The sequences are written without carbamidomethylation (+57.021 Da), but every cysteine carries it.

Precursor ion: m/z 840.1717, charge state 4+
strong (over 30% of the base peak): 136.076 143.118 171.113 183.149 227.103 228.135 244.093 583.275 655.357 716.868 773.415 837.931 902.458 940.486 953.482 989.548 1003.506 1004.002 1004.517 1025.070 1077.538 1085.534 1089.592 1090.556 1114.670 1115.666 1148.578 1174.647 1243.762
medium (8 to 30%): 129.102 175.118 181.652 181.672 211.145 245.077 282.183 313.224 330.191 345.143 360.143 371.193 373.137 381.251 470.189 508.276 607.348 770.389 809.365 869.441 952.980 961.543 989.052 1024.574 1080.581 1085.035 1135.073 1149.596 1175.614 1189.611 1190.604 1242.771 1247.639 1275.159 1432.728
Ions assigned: 136.076 Y immonium; 175.118 y(1); 244.093 b(3); 282.183 int(PLA); 345.143 a(4); 360.143 int(TEE); 373.137 b(4); 381.251 int(PLAV); 470.189 b(5); 508.276 int(PEPLA); 583.275 b(6); 607.348 int(PEPLAV); 655.357 y(5); 716.868 y(13)++; 770.389 y(6); 773.415 y(14)++; 809.365 b(8); 837.931 y(15)++; 869.441 y(7); 902.458 y(16)++; 940.486 y(8); 952.980 y(17)++; 953.482 y(17)++ iso1; 1003.506 y(18)++; 1004.002 y(18)++ iso1; 1077.538 y(9); 1085.035 y(19)++; 1085.534 y(19)++ iso1; 1090.556 b(11); 1148.578 y(10); 1189.611 b(12); 1247.639 y(11); 1275.159 y(23)++; 1432.728 y(13)
Best candidate: AGDEPIPEPLAVYTTEEIGQVAHAVDELHTR
Match confidence: 0.99
Modifications: none; Mass error: +1.6 ppm; Backbone bonds with an ion: 21 of 30; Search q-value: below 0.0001; From protein: histidine kinase (Rv3365c, Q93IG6); Position in protein: 371-401; Taxon: Mycobacterium tuberculosis; Precursor neutral mass: 3356.658 Da

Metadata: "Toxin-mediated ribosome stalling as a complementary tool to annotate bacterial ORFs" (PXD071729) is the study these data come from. The analysed material came from Mycobacterium tuberculosis H37Rv. Digested with trypsin. Source instrument: Orbitrap Eclipse.